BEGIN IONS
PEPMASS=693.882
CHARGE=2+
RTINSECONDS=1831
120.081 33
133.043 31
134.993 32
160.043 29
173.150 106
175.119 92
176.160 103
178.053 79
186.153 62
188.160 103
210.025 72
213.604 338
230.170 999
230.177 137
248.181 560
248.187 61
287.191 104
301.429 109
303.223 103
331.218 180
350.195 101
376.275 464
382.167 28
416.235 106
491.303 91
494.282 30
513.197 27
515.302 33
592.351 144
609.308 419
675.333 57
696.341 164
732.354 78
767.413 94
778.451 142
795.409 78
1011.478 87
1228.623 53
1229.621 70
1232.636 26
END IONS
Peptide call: (tmt)-TYDSVTDK(tmt) [99%]
Formula: C55[13C]8H101N11[15N]2O21; Monoisotopic mass: 1385.7444 Da; Protein: Ubiquitin carboxyl-terminal hydrolase 34 (Usp34, Q6ZQ93); Residues: 2249-2256
Peak identities: 230.170 = tag ion, 303.223 = a1, 331.218 = b1, 376.275 = y1, 491.303 = y2, 494.282 = b2, 592.351 = y3, 609.308 = b3, 696.341 = b4, 767.413 = a5, 778.451 = y5, 795.409 = b5, 1011.478 = b7

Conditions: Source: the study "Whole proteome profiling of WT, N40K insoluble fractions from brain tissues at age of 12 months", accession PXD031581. The specimen is from Mus musculus. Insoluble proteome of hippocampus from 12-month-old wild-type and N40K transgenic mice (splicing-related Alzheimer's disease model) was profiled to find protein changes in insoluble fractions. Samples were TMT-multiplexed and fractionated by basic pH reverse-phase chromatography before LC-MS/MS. The sample: run type: fraction series; material: hippocampus; time: 12 months of age; extract: RIPA-insoluble fraction (8 M urea, 2% SDS); tmt mix: wild type and N40K transgenic; fraction: 34. The proteins were cleaved with trypsin. Tandem mass spectra were obtained on Q Exactive HF by means of HCD fragmentation.